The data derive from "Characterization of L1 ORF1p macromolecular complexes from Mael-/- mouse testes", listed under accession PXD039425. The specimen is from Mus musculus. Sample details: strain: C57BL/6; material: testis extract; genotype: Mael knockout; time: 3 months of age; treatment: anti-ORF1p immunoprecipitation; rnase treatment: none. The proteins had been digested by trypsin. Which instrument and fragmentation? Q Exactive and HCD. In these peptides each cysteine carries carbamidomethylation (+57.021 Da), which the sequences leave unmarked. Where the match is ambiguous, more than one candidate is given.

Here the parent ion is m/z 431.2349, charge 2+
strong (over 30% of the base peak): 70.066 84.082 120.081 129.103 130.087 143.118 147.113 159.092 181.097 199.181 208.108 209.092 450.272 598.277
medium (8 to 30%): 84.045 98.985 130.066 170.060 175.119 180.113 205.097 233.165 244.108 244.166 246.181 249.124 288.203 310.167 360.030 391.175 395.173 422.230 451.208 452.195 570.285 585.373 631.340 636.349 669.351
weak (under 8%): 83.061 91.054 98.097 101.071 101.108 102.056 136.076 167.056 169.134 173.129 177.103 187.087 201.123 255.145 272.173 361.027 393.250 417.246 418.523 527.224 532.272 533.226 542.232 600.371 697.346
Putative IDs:
- QPWGFVK, 0.99
Modifications: none
Formula: C43H60N10O9
Theoretical neutral mass: 860.4545 Da
Intensity explained: 66%
Bond coverage: 5 of 6
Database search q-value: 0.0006
Protein's organism: Mus musculus
Measured neutral mass: 860.455 Da
Peak labels:
y1 147.11
y2 246.18
y3 393.25
y4 450.27
y5 636.35
y1-18 129.10
y1-17 130.09
y5-17(2+) 310.17
b2-18 208.11
b2-17 209.09
b3-17 395.17
b4-18 451.21
b4-17 452.20
b5-18 598.28
b6-18 697.35
a1 101.07
parent-18(2+) 422.23
internal-GF-28 177.10
internal-GF 205.10
internal-WG 244.11
internal-WGF 391.18
immonium P 70.07
immonium Q-17 84.05
immonium K-17 84.08
immonium K 101.11
immonium F 120.08
immonium W 159.09